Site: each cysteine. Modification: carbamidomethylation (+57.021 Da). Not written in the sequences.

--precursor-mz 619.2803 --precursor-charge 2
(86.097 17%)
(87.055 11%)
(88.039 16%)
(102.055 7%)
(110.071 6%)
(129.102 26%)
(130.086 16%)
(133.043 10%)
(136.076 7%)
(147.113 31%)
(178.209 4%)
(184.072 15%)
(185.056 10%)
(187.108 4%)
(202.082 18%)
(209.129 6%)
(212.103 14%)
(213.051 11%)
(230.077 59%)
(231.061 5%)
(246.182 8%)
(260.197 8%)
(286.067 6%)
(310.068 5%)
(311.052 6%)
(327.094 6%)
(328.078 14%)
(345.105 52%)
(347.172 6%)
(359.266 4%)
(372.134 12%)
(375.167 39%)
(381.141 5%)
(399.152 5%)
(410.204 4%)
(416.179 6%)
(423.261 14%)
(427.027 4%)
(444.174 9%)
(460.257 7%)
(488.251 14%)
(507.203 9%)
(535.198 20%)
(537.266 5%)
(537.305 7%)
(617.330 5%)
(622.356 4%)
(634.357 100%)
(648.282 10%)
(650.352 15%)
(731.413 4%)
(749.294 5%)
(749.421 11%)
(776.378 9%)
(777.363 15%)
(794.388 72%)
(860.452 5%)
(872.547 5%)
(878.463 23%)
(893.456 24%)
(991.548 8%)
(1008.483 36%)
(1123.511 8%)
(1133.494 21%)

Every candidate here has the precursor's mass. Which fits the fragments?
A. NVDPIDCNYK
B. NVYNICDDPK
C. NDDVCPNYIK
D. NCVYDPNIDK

Which one? C, NDDVCPNYIK. Matching b and y ions: 2 for A, 2 for B, 12 for C and 3 for D.

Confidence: high, 99%
Peak labels:
y5 634.357
y6 794.388
b2 230.077
b3 345.105
int PNY 375.167
y8 1008.483
y1 147.113
y1-H2O 129.102
y7 893.456
int CPNY 535.198
a2 202.082
imm(L/I) 86.097
y1-NH3 130.086
imm(D) 88.039
y6-NH3 777.363
int PN 212.103
int PNYI 488.251
y3 423.261
b3-NH3 328.078
int CPN 372.134
b2-NH3 213.051
a1 87.055
imm(C(cam)) 133.043
b4 444.174
y2 260.197
y9 1123.511
imm(Y) 136.076
y4 537.305
a4 416.179
b3-H2O 327.094
y5-NH3 617.330
int DD 231.061